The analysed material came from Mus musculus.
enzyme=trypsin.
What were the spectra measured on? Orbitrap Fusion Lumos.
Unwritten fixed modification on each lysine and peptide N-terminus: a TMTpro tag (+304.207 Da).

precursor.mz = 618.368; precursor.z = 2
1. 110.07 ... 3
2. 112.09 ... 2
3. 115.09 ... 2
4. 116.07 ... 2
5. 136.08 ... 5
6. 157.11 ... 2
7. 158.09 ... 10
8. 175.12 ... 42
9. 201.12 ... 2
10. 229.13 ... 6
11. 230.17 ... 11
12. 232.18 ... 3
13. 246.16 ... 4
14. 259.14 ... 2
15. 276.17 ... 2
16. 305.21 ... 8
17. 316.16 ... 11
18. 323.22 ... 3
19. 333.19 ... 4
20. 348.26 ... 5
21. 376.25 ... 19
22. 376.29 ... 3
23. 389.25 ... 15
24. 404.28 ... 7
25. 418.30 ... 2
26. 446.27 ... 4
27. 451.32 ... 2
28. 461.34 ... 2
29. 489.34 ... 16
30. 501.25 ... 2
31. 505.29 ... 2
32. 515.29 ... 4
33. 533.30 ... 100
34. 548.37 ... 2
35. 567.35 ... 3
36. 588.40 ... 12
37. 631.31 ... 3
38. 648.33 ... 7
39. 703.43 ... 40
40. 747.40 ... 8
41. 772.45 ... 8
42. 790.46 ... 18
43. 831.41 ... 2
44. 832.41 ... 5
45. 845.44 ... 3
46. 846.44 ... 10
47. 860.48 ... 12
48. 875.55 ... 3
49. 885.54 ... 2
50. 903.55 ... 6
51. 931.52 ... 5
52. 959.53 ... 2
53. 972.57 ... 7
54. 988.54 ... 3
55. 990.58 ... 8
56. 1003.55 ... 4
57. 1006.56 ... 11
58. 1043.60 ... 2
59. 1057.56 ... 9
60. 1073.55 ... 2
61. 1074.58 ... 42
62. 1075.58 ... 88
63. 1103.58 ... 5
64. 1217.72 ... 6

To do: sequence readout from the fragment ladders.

The 2+ precursor at m/z 618.368 corresponds to a neutral mass of 1234.721 Da.

y series, read from the C-terminus, beginning at water plus a proton (19.018):
y1 175.12: +156.10 = R
y2 246.16: +71.04 = A
y3 333.19: +87.03 = S
y4 446.27: +113.08 = L/I
y5 533.30: +87.03 = S
y6 648.33: +115.03 = D
y7 747.40: +99.07 = V
y8 860.48: +113.08 = L/I
Last y -> MH+ (whole peptide): 375.25 = A with the terminal +304.21

From the N-terminus, the b series, with one proton (1.007) as its origin:
b1 376.25: +375.24 = A with the terminal +304.21
b2 489.34: +113.09 = L/I
b3 588.40: +99.06 = V
b4 703.43: +115.03 = D
b5 790.46: +87.03 = S
b6 903.55: +113.09 = L/I
b7 990.58: +87.03 = S
Subtract the last b ion from the whole peptide (MH+, less water): 227.14 = a gap consistent with A + R, or L/I + N, or Q + V

The matching sequence is ALVDSLSAR, which has a calculated mass of 1234.721 Da. The ladders do not distinguish L from I.

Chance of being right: 99%
Identified fragments:
y5 533.30
y1 175.12
b4 703.43
b1 376.25
b5 790.46
b2 489.34
y8 860.48
b3 588.40
y3-17 316.16
y1-17 158.09
b5-18 772.45
b7 990.58
y7 747.40
cleaved tag 305.21
y6 648.33
b7-18 972.57
y2-17 229.13
b6 903.55
a1 348.26
y5-18 515.29
y3 333.19
y2 246.16
y4 446.27
y6-17 631.31
a6 875.55
b8-18 1043.60
imm(R-17) 112.09
int SL 201.12
b6-18 885.54
a2 461.34
y1-18 157.11